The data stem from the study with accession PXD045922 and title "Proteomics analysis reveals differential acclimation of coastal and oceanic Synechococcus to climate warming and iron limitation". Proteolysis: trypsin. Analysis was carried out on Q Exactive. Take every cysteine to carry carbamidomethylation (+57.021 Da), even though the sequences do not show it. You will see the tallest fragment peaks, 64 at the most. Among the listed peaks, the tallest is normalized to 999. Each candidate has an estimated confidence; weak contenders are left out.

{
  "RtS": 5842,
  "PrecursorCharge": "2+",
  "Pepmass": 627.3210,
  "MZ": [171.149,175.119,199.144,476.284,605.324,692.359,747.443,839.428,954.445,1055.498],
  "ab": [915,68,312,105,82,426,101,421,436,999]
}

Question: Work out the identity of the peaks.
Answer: 1055.498 is y9; 171.149 is a2; 954.445 is y8; 692.359 is y6; 839.428 is y7; 199.144 is b2; 476.284 is y4; 605.324 is y5; 175.119 is y1

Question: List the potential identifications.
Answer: VVTDFSEITSR
Confidence: high, 99%